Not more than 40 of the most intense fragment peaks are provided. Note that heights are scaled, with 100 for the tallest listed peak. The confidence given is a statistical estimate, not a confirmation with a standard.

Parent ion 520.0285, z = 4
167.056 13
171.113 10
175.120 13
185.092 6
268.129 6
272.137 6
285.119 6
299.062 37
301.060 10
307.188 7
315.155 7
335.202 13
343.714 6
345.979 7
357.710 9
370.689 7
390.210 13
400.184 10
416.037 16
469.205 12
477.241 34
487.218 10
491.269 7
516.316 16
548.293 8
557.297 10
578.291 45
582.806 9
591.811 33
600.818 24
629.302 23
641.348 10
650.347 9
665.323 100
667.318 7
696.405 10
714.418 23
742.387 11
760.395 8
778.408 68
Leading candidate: [Carbamidomethyl]-KKTTPTPSTNSVLSTSTNR (40%); KK[Carbamidomethyl]TTPTPSTNSVLSTSTNR (20%); K[Carbamidomethyl]KTTPTPSTNSVLSTSTNR (15%); another sequence or form (25%)
Marked peaks for the first candidate: 175.120 -> y1; 185.092 -> internal PS; 272.137 -> y2-NH3; 307.188 -> b5++; 357.710 -> b6++; 390.210 -> y3; 400.184 -> internal PSTN; 477.241 -> y4; 487.218 -> internal PSTNS; 491.269 -> b9-H2O++; 516.316 -> b4; 548.293 -> b10-H2O++; 557.297 -> b10++; 578.291 -> y5; 591.811 -> b11-H2O++; 600.818 -> b11++; 641.348 -> b12-H2O++; 650.347 -> b12++; 665.323 -> y6; 696.405 -> b6-H2O; 714.418 -> b6; 760.395 -> y7-H2O; 778.408 -> y7

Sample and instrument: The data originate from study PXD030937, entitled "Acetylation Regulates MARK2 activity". Sample: Homo sapiens. The study tests whether the acetyltransferase CBP acetylates the tau kinase MARK2 and how this changes MARK2 phosphorylation. Catalytically inactive MARK2 (K82R) was expressed in 293A cells alone or together with wild-type CBP, immunopurified, gel-excised and mapped for acetylation and phosphorylation sites by LC-MS/MS. Conditions of this sample: strain: 293A; material: immunopurified MARK2 gel band from transfected cells; genotype: MARK2-K82R (kinase inactive) overexpression. Digested with trypsin. The instrument in this experiment was Q Exactive HF; ions were fragmented by HCD.